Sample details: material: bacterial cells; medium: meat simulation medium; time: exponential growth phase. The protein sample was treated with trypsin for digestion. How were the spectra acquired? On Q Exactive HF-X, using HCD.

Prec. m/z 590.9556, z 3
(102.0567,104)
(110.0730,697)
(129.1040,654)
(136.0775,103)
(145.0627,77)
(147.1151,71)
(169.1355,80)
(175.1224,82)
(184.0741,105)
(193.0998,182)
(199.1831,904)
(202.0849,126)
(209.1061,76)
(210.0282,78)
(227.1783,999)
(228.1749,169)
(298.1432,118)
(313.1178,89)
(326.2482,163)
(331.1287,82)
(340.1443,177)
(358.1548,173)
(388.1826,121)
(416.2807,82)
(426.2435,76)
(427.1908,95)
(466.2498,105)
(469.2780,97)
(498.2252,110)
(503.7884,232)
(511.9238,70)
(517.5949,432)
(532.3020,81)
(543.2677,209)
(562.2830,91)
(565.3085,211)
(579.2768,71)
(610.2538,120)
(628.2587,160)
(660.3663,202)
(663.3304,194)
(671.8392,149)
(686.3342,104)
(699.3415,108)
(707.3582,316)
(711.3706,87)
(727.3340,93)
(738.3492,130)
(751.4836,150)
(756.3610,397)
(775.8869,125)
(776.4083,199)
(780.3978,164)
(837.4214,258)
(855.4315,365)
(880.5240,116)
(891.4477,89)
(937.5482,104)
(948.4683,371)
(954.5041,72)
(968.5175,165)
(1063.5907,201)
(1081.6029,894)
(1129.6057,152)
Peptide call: GYHASGLHGDLTQQMR (99%)
Elemental formula: C74H115N25O24S
Theoretical neutral mass: 1769.8268 Da
Share of listed intensity explained: 28%
Measured neutral mass: 1769.845 Da
Stretches of unproven order: G1-Y2, S5-L7, Q13-M15
What each peak is:
110.0730 imm. H
136.0775 imm. Y
175.1224 y1
193.0998 a2
340.1443 b3-H2O
358.1548 b3
498.2252 b10²⁺
517.5949 y14³⁺
543.2677 y9²⁺
562.2830 y4
663.3304 y5
671.8392 y12²⁺
686.3342 b7
707.3582 y13²⁺
775.8869 y14²⁺
891.4477 y7
948.4683 y8